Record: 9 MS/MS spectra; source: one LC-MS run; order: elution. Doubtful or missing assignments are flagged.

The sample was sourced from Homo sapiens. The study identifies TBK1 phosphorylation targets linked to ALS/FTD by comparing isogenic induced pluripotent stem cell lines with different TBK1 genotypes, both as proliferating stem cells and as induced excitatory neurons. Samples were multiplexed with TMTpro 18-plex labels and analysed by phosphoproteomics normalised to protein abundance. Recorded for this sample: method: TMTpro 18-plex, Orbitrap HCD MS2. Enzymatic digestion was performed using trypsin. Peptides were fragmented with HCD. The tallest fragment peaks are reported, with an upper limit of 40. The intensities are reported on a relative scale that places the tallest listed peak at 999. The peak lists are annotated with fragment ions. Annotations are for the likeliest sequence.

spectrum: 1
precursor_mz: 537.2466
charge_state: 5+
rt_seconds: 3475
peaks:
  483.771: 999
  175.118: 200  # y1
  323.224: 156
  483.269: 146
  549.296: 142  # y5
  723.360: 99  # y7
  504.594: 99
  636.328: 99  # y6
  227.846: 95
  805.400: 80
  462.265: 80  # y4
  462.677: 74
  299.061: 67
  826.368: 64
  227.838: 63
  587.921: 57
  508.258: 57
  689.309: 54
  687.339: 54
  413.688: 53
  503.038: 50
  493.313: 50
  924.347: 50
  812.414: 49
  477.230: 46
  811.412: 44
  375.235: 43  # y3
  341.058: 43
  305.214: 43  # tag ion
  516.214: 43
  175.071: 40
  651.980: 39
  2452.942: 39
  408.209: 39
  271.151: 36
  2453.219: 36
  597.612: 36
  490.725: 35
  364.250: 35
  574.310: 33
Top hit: [TMTpro]-NRHS[Phospho]PDHPGM[Oxidation]GSSQASSSSSLR
Match probability: 40%
Other contenders: [TMTpro]-NRHSPDHPGM[Oxidation]GSS[Phospho]QASSSSSLR - 25%; [TMTpro]-NRHSPDHPGM[Oxidation]GS[Phospho]SQASSSSSLR - 20%
Precursor neutral mass: 2681.197 Da

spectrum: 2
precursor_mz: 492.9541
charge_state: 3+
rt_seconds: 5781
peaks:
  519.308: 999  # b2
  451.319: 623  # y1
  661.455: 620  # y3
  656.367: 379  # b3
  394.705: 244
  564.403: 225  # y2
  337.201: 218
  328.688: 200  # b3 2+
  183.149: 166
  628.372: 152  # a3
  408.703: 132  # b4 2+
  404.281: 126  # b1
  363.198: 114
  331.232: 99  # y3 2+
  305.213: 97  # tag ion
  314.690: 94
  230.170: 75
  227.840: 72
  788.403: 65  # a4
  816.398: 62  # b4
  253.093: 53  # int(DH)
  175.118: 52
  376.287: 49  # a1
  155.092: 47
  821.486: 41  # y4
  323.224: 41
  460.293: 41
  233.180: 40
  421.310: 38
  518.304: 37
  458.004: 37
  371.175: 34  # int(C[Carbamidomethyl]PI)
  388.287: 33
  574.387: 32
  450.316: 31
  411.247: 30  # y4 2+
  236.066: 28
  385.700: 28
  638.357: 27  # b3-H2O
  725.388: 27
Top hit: [TMTpro]-VDHC[Carbamidomethyl]PIK[TMTpro]
Match probability: 99%
Precursor error: -0.7 ppm; Intensity explained: 73%; Precursor neutral mass: 1475.840 Da

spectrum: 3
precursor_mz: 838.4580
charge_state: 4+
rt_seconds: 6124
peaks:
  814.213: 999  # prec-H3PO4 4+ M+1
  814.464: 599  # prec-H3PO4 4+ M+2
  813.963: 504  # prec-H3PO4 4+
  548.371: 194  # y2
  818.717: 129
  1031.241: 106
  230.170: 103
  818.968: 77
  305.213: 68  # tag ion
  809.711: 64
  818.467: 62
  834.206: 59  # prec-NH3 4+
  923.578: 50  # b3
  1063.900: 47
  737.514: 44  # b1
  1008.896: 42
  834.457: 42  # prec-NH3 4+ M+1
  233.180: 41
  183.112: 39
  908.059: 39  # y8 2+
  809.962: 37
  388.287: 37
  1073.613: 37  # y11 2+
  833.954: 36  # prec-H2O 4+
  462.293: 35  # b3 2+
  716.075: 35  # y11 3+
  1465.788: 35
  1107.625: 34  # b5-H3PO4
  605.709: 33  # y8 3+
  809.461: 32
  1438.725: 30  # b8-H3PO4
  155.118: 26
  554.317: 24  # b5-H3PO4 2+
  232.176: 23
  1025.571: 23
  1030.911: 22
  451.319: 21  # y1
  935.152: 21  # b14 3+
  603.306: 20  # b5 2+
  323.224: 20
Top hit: [TMTpro]-K[TMTpro]ADS[Phospho]DSEDK[TMTpro]GEESK[TMTpro]PK[TMTpro]
Match probability: 90%
Precursor error: -1.7 ppm; Intensity explained: 75%; Precursor neutral mass: 3349.803 Da

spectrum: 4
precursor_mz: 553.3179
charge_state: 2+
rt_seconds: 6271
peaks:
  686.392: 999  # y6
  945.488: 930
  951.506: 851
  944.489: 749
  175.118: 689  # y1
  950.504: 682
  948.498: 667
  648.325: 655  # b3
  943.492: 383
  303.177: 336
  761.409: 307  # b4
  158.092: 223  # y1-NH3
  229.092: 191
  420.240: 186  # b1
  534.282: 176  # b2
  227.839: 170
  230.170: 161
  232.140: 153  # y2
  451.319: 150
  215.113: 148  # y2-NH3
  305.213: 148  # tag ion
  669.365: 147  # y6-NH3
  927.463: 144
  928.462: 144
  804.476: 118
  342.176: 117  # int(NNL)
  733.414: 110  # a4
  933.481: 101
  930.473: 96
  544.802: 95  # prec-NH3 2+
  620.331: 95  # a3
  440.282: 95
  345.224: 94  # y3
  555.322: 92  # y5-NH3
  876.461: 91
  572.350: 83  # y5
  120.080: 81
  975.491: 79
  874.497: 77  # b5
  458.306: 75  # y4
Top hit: [TMTpro]-DNNLLGR
Match probability: 99%
Precursor error: +0.0 ppm; Intensity explained: 43%; Precursor neutral mass: 1104.621 Da

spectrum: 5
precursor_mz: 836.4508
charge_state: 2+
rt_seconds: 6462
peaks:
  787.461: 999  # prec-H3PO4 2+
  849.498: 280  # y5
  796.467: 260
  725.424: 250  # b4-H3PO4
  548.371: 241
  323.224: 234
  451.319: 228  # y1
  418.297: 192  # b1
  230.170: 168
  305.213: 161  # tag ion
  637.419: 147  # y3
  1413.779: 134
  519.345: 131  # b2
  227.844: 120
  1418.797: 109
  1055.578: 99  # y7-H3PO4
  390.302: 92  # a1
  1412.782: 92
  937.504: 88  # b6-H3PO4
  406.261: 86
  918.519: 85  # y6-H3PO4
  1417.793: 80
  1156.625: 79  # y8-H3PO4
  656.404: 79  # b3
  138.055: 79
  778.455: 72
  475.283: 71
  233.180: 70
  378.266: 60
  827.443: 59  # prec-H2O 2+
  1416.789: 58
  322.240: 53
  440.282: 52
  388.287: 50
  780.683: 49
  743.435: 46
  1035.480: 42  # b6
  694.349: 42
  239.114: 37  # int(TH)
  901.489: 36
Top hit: [TMTpro]-ITHS[Phospho]PDSVK[TMTpro]
Match probability: 99%
Precursor error: -1.2 ppm; Intensity explained: 57%; Precursor neutral mass: 1670.887 Da

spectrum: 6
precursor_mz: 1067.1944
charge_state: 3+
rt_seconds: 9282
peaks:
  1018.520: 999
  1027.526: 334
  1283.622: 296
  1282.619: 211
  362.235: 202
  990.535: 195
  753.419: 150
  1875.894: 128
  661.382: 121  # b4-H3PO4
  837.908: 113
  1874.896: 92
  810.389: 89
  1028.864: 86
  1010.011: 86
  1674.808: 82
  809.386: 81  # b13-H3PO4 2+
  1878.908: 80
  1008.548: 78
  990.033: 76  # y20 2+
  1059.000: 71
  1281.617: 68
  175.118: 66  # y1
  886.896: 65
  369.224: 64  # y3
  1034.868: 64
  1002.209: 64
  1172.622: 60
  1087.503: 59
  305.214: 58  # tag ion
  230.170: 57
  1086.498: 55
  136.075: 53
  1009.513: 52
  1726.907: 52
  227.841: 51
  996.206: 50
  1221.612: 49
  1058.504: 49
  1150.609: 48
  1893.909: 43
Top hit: [TMTpro]-TVSS[Phospho]PPTS[Phospho]PRPGSAATVSASTSNIIPPR
Match probability: 25%
Other contenders: [TMTpro]-TVS[Phospho]SPPTS[Phospho]PRPGSAATVSASTSNIIPPR - 5%
Precursor neutral mass: 3198.561 Da

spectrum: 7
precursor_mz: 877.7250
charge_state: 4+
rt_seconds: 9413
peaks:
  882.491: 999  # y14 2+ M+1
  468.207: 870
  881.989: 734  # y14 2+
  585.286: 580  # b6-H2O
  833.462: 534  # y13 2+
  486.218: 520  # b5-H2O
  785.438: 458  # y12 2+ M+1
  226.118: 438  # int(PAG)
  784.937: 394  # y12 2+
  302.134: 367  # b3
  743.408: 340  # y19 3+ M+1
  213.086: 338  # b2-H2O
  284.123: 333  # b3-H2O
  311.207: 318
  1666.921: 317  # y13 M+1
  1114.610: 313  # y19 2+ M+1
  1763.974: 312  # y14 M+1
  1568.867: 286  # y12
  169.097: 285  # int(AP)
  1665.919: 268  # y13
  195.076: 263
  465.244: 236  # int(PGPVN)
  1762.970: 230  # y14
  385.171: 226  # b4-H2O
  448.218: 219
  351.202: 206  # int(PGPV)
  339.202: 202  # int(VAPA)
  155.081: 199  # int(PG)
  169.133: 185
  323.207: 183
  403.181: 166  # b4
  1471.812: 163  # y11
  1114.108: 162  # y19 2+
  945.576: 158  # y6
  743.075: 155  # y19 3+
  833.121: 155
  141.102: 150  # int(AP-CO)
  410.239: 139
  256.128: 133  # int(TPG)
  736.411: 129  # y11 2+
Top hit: [Acetyl]-STATTVAPAGIPATPGPVNPPPPEVSNPSK[TMTpro]PGR
Match probability: 90%
Precursor error: +0.4 ppm; Intensity explained: 82%; Precursor neutral mass: 3506.871 Da

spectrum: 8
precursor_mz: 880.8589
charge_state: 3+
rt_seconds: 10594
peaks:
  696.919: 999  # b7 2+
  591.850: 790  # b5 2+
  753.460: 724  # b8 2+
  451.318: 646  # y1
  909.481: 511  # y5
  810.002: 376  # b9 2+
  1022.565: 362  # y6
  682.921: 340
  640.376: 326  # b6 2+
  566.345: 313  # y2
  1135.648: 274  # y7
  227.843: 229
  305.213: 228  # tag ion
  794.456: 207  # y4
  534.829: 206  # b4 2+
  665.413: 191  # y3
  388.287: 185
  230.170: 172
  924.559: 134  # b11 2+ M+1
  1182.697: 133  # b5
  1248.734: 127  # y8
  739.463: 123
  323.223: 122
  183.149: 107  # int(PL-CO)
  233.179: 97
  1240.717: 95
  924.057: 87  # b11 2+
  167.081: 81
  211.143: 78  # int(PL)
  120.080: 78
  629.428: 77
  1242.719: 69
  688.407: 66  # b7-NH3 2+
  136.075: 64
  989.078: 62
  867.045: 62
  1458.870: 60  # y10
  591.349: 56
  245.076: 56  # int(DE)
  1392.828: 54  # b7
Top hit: [TMTpro]-TK[TMTpro]TENPLILIDEVDK[TMTpro]
Match probability: 99%
Precursor error: -0.7 ppm; Intensity explained: 79%; Precursor neutral mass: 2639.555 Da

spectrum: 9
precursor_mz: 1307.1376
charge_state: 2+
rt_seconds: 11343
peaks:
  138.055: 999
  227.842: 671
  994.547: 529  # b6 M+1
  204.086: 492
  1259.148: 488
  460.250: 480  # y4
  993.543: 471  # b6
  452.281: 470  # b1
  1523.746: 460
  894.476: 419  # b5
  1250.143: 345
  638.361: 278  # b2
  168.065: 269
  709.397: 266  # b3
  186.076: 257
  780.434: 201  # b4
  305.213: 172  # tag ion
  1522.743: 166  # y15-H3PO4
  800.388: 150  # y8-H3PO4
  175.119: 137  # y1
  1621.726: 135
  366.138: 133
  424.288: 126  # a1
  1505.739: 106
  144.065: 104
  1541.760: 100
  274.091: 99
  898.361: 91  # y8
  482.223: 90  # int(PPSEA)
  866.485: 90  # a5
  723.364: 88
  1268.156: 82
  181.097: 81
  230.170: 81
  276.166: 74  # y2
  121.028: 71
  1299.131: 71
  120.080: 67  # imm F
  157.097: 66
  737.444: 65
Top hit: [TMTpro]-FWAANVPPSEALQPSSS[Phospho]PSTR
Match probability: 80%
Other contenders: [TMTpro]-FWAANVPPSEALQPSS[Phospho]SPSTR - 10%; [TMTpro]-FWAANVPPSEALQPS[Phospho]SSPSTR - 5%
Precursor neutral mass: 2612.261 Da